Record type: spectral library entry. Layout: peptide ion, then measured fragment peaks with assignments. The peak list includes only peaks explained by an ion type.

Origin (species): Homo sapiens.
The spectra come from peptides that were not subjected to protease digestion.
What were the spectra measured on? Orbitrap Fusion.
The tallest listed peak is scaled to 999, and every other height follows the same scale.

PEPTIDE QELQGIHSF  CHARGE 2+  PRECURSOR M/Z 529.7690
Mz 101.070 Int 211 "a(1)+"
Mz 102.055 Int 143 "immonium E"
Mz 110.071 Int 999 "immonium H"
Mz 120.081 Int 119 "immonium F"
Mz 166.086 Int 134 "y(1)+"
Mz 230.114 Int 190 "a(2)+"
Mz 240.099 Int 273 "b(2)-H2O+"
Mz 241.082 Int 291 "b(2)-NH3+"
Mz 253.119 Int 134 "y(2)+"
Mz 258.109 Int 186 "b(2)+"
Mz 299.172 Int 118 "int LQG"
Mz 308.173 Int 284 "int GIH"
Mz 353.182 Int 115 "b(3)-H2O+"
Mz 354.166 Int 150 "b(3)-NH3+"
Mz 371.193 Int 138 "b(3)+"
Mz 372.167 Int 374 "y(3)-H2O+"
Mz 390.178 Int 705 "y(3)+"
Mz 395.203 Int 93 "b(7)-NH3++"
Mz 438.223 Int 68 "b(8)-H2O++"
Mz 481.241 Int 134 "b(4)-H2O+"
Mz 520.760 Int 52 "precursor-H2O++"
Mz 538.261 Int 568 "b(5)-H2O+"
Mz 539.245 Int 55 "b(5)-NH3+"
Mz 542.274 Int 123 "y(5)-H2O+"
Mz 560.284 Int 366 "y(5)+"
Mz 651.348 Int 687 "b(6)-H2O+"
Mz 670.333 Int 170 "y(6)-H2O+"
Mz 671.315 Int 515 "y(6)-NH3+"
Mz 688.342 Int 163 "y(6)+"
Mz 783.417 Int 153 "y(7)-H2O+"
Mz 788.409 Int 325 "b(7)-H2O+"
Mz 801.430 Int 328 "y(7)+"
Confidence in the match: very high

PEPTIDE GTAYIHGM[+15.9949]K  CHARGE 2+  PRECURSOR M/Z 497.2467
Mz 110.071 Int 164 "immonium H"
Mz 129.102 Int 777 "y(1)-H2O+"
Mz 130.086 Int 32 "y(1)-NH3+"
Mz 136.076 Int 999 "immonium Y"
Mz 141.066 Int 223 "b(2)-H2O+"
Mz 147.113 Int 82 "y(1)+"
Mz 159.076 Int 155 "b(2)+"
Mz 212.103 Int 289 "b(3)-H2O+"
Mz 276.138 Int 80 "y(2)-H2O+"
Mz 287.171 Int 247 "y(3)-CH4SO+"
Mz 351.170 Int 200 "y(3)+"
Mz 365.182 Int 137 "a(4)+"
Mz 393.177 Int 46 "b(4)+"
Mz 414.215 Int 55 "int YIH"
Mz 424.231 Int 459 "y(4)-CH4SO+"
Mz 470.218 Int 50 "y(4)-H2O+"
Mz 471.233 Int 49 "int YIHG"
Mz 488.227 Int 305 "y(4)+"
Mz 537.314 Int 210 "y(5)-CH4SO+"
Mz 601.316 Int 234 "y(5)+"
Mz 764.378 Int 142 "y(6)+"
Mz 771.416 Int 493 "y(7)-CH4SO+"
Mz 835.414 Int 95 "y(7)+"
Confidence in the match: very high